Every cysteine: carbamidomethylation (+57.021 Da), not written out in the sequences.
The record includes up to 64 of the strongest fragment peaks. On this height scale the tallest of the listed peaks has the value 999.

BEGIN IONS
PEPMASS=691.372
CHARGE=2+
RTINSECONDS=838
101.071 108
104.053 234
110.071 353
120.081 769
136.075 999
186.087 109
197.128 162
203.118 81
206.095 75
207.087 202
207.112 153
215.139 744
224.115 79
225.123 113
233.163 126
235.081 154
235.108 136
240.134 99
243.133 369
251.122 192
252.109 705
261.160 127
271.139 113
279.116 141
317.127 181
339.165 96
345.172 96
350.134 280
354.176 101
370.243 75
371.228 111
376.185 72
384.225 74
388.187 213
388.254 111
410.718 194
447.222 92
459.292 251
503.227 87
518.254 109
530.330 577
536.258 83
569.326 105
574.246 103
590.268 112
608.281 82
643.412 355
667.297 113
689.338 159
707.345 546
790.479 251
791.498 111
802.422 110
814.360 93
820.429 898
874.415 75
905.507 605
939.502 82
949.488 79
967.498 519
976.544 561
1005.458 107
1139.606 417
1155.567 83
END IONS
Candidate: ELYADFIAAQIK
Estimated probability: 99%
Alternative assignments: none close
Molecular formula: C65H100N14O19
Calculated monoisotopic mass: 1380.7289 Da
Matched intensity: 54%
Bonds covered: 8 of 11
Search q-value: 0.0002
Precursor neutral mass: 1380.729 Da
Stretches of unproven order: E1-L2, Q10-K12
Fragment matches: 136.08 is Y immonium; 120.08 is F immonium; 215.14 is a2; 905.51 is y8; 530.33 is y5; 976.54 is y9; 1139.61 is y10; 243.13 is b2; 643.41 is y6; 350.13 is internal YAD; 459.29 is y4; 790.48 is y7; 388.19 is b3-18; 207.11 is internal YA-28; 235.11 is internal YA; 261.16 is internal FI; 233.16 is internal FI-28; 225.12 is b2-18; 271.14 is internal AAQ; 388.25 is y3; 371.23 is y3-17; 101.07 is Q immonium; 574.25 is b5-18; 447.22 is internal ADFI; 370.24 is y3-18; 384.23 is internal IAAQ; 376.19 is internal DFI

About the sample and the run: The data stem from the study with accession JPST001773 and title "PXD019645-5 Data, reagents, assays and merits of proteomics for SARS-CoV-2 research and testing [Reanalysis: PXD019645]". Deep-scale proteomes of cell line models used in SARS-CoV-2 research (Calu-3, Caco-2, ACE2-transfected A549, Vero E6) and proteome changes upon viral infection of Vero E6 cells, reanalysed here. Peptides were generated by digestion with trypsin. Acquired on Orbitrap Fusion Lumos.